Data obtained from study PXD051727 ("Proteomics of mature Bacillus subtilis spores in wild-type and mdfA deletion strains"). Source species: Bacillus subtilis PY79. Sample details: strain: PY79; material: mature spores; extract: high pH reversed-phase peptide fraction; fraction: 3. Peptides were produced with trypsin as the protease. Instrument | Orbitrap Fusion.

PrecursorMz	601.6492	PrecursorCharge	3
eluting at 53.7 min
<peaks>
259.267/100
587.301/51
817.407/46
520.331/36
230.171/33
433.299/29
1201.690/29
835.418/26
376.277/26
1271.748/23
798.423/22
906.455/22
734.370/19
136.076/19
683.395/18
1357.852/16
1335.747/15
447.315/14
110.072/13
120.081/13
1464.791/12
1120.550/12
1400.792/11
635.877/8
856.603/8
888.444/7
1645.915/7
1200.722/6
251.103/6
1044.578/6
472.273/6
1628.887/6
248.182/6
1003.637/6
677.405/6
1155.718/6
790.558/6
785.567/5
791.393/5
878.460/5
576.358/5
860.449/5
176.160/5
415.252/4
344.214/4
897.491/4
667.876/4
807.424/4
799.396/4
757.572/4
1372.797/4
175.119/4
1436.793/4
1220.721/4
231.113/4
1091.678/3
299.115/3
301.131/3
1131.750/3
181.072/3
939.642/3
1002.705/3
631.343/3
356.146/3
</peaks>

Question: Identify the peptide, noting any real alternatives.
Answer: (tmt)-NAGDFTAVDYSGK(tmt)
Confidence: very high

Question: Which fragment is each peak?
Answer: 376.28 [y1]; 433.30 [y2]; 520.33 [y3]; 683.40 [y4]; 798.42 [y5]; 897.49 [y6]; 344.21 [b1]; 415.25 [b2]; 472.27 [b3]; 587.30 [b4]; 734.37 [b5]; 835.42 [b6]; 906.46 [b7]; 1120.55 [b9]; 817.41 [b6-H2O]; 888.44 [b7-H2O]; 807.42 [a6]; 878.46 [a7]; 251.10 [internal-YS]; 120.08 [Imm-F]; 136.08 [Imm-Y]; 230.17 [whole tag]

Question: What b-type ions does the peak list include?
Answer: b1, b2, b3, b4, b5, b6, b7 and b9.

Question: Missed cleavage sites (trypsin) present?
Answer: It has none.